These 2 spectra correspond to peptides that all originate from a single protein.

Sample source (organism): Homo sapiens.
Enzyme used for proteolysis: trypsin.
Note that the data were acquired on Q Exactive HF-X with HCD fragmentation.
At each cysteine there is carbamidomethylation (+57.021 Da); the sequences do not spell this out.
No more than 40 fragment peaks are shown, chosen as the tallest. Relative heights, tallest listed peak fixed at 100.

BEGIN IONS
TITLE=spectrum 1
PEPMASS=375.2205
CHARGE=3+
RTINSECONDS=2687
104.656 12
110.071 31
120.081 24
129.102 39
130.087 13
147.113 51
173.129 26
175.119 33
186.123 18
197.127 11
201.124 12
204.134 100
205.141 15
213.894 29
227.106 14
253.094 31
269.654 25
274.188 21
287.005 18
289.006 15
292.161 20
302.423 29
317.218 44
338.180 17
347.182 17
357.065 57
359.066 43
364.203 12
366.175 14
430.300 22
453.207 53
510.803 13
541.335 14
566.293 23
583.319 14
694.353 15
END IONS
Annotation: 147.11 -> y(1) +K; 204.13 -> y(2) +G; 317.22 -> y(3) +L; 430.30 -> y(4) +L; 201.12 -> b(2) +SL; 338.18 -> b(3) +H; 453.21 -> b(4) +D; 227.11 -> b(4)²⁺; 566.29 -> b(5) +L; 694.35 -> b(6) +Q; 129.10 -> y(1)-H2O; 130.09 -> y(1)-NH3; 186.12 -> y(2)-H2O; 541.34 -> y(5)-NH3; 173.13 -> a(2); 253.09 -> int HD; 366.18 -> int LHD; 110.07 -> imm(H)
Putative peptide: SLHDLQLLGK
Reliability: secure

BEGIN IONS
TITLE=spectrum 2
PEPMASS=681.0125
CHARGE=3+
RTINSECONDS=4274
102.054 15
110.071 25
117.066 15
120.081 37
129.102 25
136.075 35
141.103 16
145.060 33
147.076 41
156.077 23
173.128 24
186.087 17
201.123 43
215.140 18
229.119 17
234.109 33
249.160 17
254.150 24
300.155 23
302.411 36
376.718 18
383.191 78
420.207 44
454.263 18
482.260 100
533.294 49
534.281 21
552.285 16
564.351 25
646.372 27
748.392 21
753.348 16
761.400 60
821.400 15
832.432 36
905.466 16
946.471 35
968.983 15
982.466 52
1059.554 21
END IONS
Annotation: 420.21 -> y(4); 533.29 -> y(5) +L; 646.37 -> y(6) +I; 761.40 -> y(7) +D; 832.43 -> y(8) +A; 946.47 -> y(9) +N; 1059.55 -> y(10) +L; 748.39 -> y(14)²⁺; 905.47 -> y(17)²⁺ +LNS; 145.06 -> b(2) +SG; 982.47 -> b(10); 129.10 -> y(1)-H2O; 968.98 -> y(19)-NH3²⁺; 117.07 -> a(2); 300.16 -> int GLE; 102.05 -> imm(E); 110.07 -> imm(H)
Putative peptide: SGSLNSHGLELNADILGTDK
Reliability: secure

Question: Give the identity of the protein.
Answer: Apolipoprotein B-100 (APOB, P04114).